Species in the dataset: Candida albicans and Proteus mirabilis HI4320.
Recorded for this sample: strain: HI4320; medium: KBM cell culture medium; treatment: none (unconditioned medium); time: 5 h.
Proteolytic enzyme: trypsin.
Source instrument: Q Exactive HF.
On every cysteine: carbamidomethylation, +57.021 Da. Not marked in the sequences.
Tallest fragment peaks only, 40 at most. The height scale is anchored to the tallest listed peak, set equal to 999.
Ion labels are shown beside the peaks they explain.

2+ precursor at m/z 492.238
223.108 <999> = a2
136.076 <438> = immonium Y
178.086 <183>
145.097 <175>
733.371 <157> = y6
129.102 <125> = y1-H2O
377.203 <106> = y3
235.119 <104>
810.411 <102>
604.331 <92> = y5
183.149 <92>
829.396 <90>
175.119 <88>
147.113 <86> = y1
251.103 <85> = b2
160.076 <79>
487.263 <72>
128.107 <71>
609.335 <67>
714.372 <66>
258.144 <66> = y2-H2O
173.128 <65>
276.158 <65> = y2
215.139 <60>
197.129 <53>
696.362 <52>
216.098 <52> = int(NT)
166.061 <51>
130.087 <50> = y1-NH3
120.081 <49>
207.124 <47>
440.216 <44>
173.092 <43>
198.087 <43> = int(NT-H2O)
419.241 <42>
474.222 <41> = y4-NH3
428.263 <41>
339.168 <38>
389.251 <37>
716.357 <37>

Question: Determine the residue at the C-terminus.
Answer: Residue: lysine (K).

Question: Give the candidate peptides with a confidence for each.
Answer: SYEINTEK (near certain)

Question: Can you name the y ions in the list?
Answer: y1, y2, y3, y5 and y6.

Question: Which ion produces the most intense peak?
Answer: m/z 223.108 represents a2, namely the first 2 residues (SY), charge 1+, minus CO.

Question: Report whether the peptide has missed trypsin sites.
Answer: Missed sites: 0.